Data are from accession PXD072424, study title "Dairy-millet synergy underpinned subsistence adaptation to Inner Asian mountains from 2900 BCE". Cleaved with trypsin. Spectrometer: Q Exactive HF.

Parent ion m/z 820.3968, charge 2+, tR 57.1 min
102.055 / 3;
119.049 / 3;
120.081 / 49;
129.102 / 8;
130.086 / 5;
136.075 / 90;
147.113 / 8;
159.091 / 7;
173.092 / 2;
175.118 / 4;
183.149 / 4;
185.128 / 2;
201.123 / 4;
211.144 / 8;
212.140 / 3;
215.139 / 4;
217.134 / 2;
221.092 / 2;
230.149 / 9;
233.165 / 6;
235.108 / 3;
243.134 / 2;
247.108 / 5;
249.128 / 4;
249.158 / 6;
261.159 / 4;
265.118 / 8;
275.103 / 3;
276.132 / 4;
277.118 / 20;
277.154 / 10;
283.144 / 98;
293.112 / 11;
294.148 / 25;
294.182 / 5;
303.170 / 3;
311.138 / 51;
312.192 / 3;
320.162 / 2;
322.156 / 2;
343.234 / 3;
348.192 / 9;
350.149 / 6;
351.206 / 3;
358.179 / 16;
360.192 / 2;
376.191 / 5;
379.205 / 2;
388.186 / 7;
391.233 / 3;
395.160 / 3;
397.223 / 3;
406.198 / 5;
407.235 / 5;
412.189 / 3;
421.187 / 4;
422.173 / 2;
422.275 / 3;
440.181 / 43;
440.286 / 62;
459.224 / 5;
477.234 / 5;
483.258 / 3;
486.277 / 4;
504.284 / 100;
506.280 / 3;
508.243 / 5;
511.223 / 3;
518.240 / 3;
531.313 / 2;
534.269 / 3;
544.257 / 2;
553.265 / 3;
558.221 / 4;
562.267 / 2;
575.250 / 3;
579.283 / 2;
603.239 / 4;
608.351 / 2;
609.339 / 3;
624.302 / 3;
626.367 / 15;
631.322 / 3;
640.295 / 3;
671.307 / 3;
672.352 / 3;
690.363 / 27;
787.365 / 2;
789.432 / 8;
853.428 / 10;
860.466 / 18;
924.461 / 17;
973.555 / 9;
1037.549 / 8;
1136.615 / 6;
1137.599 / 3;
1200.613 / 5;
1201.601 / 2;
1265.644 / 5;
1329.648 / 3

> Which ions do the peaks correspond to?
102.055 = imm(E), 120.081 = imm(F), 129.102 = y1-H2O, 130.086 = y1-NH3, 136.075 = imm(Y), 147.113 = y1, 159.091 = imm(W), 183.149 = int. PL-CO, 185.128 = int. LA, 211.144 = int. PL, 230.149 = y2-CH4SO, 235.108 = int. AY, 249.158 = int. YL-CO, 265.118 = int. EY-CO, 275.103 = int. EY-H2O, 277.118 = y2-NH3, 277.154 = int. YL, 283.144 = a2, 293.112 = int. EY, 294.148 = y2, 311.138 = b2, 322.156 = int. YW-CO, 343.234 = y3-CH4SO, 348.192 = int. YLA, 350.149 = int. YW, 358.179 = int. PLM(+15.99), 388.186 = int. EYL-H2O, 397.223 = int. WPL, 406.198 = int. EYL, 407.235 = y3, 412.189 = a3, 421.187 = int. AYW, 422.173 = b3-H2O, 440.181 = b3, 440.286 = y4-CH4SO, 477.234 = int. EYLA, 486.277 = y4-H2O, 504.284 = y4, 518.240 = int. AYWP, 534.269 = int. LAYW, 544.257 = int. WPLM(+15.99), 553.265 = int. FEYL, 575.250 = a4, 603.239 = b4, 626.367 = y5-CH4SO, 690.363 = y5, 787.365 = b6, 789.432 = y6-CH4SO, 853.428 = y6, 860.466 = y7-CH4SO, 924.461 = y7, 973.555 = y8-CH4SO, 1037.549 = y8, 1136.615 = y9-CH4SO, 1200.613 = y9, 1329.648 = y10

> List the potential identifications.
YFEYLAYWPLM(+15.99)K
Probability correct: 99%

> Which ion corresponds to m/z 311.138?
mz=311.138; ion=b2; description=the first 2 residues (YF), charge 1+

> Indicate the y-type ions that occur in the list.
y1, y2, y3, y4, y5, y6, y7, y8, y9 and y10.

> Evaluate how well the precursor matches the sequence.
The deviation from the calculated m/z of 820.3969 is -0.1 ppm.

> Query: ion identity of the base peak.
m/z 504.284 is y4: the last 4 residues (PLMK), charge 1+.